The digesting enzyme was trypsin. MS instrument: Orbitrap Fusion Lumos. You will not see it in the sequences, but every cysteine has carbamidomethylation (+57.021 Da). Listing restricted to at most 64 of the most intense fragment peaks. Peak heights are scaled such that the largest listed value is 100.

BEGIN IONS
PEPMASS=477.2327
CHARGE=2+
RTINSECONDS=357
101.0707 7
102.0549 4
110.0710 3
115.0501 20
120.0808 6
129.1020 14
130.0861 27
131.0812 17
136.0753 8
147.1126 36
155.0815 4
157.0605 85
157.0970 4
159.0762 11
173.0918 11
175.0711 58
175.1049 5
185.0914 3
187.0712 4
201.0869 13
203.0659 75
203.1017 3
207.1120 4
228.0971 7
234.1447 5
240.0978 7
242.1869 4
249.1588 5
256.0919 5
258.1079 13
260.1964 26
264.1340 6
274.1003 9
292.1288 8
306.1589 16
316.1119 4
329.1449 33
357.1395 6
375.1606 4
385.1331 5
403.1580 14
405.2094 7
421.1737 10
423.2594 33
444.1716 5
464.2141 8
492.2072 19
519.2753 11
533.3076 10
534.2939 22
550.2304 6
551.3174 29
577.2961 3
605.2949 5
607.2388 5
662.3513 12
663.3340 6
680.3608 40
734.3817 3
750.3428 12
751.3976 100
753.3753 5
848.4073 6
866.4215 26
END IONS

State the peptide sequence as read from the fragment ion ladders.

A precursor at m/z 477.2327 with charge 2+ means a neutral mass of 952.451 Da.

y ions read from the C-terminal end; the starting point is water plus a proton (19.018):
y1 147.1126: +128.0948 = K
y2 260.1964: +113.0838 = L/I
y3 423.2594: +163.0630 = Y
y4 551.3174: +128.0580 = Q
y5 680.3608: +129.0434 = E
y6 751.3976: +71.0368 = A
y7 866.4215: +115.0239 = D
From the end of the y ladder to the whole peptide (MH+): 87.04 = S

b-ion series, N-terminus onward, starting at 1.007 (a proton):
b2 203.0659: +202.0586 = tentatively A + M, or D + S, order unknown
b3 274.1003: +71.0344 = A

Match: SDAEQYLK, calculated mass 952.450 Da. The steps do not tell L from I, so the letters chosen there are not shown by the ladders.

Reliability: 99%
Interpreted peaks: immonium Q = 101.0707; immonium E = 102.0549; y1-H2O = 129.1020; y1-NH3 = 130.0861; immonium Y = 136.0753; y1 = 147.1126; internal DA-CO = 159.0762; internal AE-CO = 173.0918; a2 = 175.0711; internal DA = 187.0712; internal AE = 201.0869; b2 = 203.0659; internal EQ-H2O = 240.0978; y2-H2O = 242.1869; b3-H2O = 256.0919; internal EQ = 258.1079; y2 = 260.1964; internal QY-CO = 264.1340; b3 = 274.1003; internal QY = 292.1288; internal DAE = 316.1119; internal AEQ = 329.1449; b4-H2O = 385.1331; internal EQY-H2O = 403.1580; internal QYL = 405.2094; internal EQY = 421.1737; y3 = 423.2594; internal DAEQ = 444.1716; internal AEQY = 492.2072; y4-H2O = 533.3076; y4-NH3 = 534.2939; y4 = 551.3174; y5-H2O = 662.3513; y5-NH3 = 663.3340; y5 = 680.3608; y6 = 751.3976; y7-H2O = 848.4073; y7 = 866.4215